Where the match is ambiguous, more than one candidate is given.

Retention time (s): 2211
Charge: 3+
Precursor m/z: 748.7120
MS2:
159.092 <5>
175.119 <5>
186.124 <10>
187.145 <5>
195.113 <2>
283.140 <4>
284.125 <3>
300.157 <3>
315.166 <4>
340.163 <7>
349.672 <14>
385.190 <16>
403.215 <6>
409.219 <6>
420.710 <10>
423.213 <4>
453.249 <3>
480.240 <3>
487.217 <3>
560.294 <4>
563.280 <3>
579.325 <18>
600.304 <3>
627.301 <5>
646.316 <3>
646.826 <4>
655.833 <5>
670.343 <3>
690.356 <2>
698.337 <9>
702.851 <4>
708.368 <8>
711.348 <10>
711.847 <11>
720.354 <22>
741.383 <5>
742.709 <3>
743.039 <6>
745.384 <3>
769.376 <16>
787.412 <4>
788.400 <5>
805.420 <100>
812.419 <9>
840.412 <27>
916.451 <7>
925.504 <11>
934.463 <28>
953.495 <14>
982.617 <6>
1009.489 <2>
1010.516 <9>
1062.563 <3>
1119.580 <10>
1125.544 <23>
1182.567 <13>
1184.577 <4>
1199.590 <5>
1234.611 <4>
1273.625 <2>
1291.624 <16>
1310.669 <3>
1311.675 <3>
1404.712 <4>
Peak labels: y(1) +R at 175.119 | y(3) +FS at 409.219 | y(5) +GI at 579.325 | y(6) +E at 708.368 | y(7) +P at 805.420 | y(7)++ at 403.215 | y(8) +E at 934.463 | y(9) +K at 1062.563 | y(10) +G at 1119.580 | y(10)++ at 560.294 | y(11) +D at 1234.611 | y(12) +G at 1291.624 | y(12)++ at 646.316 | y(13) +L at 1404.712 | b(3) +RHE at 423.213 | b(5) +GF at 627.301 | b(6) +A at 698.337 | b(6)++ at 349.672 | b(7) +A at 769.376 | b(7)++ at 385.190 | b(8) +A at 840.412 | b(8)++ at 420.710 | b(9) +L at 953.495 | b(10) +G at 1010.516 | b(11) +D at 1125.544 | b(11)++ at 563.280 | b(12) +G at 1182.567 | b(13) +K at 1310.669 | b(13)++ at 655.833 | b(14)++ +E at 720.354 | y(6)-H2O at 690.356 | y(7)-H2O at 787.412 | y(7)-NH3 at 788.400 | y(8)-H2O at 916.451 | y(12)-H2O at 1273.625 | b(13)-H2O++ at 646.826 | b(14)-H2O++ at 711.348 | b(14)-NH3++ at 711.847 | a(6) at 670.343 | a(7) at 741.383 | a(8) at 812.419 | a(9) at 925.504 | precursor-H2O+++ at 742.709 | precursor-NH3+++ at 743.039 | int. GK at 186.124 | int. PEG at 284.125 | int. EGI at 300.157 | int. GKE at 315.166 | b(13) isotope at 1311.675
Likeliest peptide: RHEGFAAALGDGKEPEGIFSR (confidence 0.99)
Mods: none | Chemical formula: C98H150N30O31 | Calculated monoisotopic mass: 2243.1083 Da | Mass error: +2.6 ppm | Intensity explained: 90% | Backbone bonds with an ion: 15 of 20 | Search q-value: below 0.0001 | Protein: Large ribosomal subunit protein bL20m (MRPL20, Q9BYC9) | Observed mass: 2243.114 Da

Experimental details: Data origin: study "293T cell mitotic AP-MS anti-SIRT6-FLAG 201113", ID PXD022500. This sample is of Homo sapiens origin. Experimental condition: strain: HEK293T; material: cells; treatment: paclitaxel (mitotic arrest); time: mitosis; medium: DMEM with 10% fetal bovine serum; extract: anti-FLAG immunoprecipitation, in-gel digest. The proteins were cleaved with trypsin. The mass spectrometer used was Q Exactive HF, with HCD as the fragmentation method.